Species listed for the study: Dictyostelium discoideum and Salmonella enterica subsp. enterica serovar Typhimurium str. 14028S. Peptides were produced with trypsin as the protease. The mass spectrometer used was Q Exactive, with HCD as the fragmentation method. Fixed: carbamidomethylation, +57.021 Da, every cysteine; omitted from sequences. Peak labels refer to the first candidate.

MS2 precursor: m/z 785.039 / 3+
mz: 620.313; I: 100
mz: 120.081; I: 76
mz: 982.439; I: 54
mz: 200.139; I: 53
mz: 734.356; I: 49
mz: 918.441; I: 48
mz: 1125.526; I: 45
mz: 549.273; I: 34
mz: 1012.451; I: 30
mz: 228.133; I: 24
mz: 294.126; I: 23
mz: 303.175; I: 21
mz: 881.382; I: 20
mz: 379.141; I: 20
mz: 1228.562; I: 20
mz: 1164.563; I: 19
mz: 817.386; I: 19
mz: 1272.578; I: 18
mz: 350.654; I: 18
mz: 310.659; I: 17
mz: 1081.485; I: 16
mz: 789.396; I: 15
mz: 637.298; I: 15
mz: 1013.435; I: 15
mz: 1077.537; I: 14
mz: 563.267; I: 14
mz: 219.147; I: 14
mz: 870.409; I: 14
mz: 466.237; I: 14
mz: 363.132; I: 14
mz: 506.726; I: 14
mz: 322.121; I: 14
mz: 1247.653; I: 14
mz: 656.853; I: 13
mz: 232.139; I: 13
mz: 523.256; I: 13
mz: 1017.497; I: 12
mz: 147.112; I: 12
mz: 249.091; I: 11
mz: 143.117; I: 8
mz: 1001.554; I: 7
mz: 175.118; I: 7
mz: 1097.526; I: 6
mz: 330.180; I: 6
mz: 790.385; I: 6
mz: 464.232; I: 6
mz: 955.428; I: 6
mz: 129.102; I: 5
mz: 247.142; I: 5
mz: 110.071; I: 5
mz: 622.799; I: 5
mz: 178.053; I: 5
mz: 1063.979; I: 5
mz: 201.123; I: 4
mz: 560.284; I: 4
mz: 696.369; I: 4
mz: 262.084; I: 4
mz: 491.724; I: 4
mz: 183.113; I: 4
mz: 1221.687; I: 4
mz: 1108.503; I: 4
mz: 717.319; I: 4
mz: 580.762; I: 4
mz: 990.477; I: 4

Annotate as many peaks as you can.
175.12  y1
232.14  y2
303.18  y3
466.24  y4
523.26  y5
620.31  y6
310.66  y6^2+
734.36  y7
881.38  y8
982.44  y9
491.72  y9^2+
1228.56  y11
228.13  b2
955.43  b8
1012.45  b9
506.73  b9^2+
1125.53  b10
563.27  b10^2+
1272.58  b11
717.32  y7-NH3
817.39  y8-CH4SO
918.44  y9-CH4SO
790.39  b7-H2O
1108.50  b10-NH3
1081.49  b20-NH3^2+
200.14  a2
183.11  int(IS-H2O)
201.12  int(IS)
219.15  int(FV-CO)
247.14  int(FV)
249.09  int(TM[Oxidation])
262.08  int(M[Oxidation]N)
363.13  int(TM[Oxidation]N)
110.07  imm(H)
120.08  imm(F)

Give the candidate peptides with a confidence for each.
* NISLHQDM[Oxidation]GIFVTM[Oxidation]NPGYAGR [0.99]

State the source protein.
Dynein heavy chain, cytoplasmic (dhcA, P34036, Dictyostelium discoideum), residues 2064 to 2084.

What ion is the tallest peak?
The ion y6 accounts for m/z 620.313: the last 6 residues (PGYAGR), charge 1+.

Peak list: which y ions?
y1, y2, y3, y4, y5, y6, y7, y8, y9 and y11.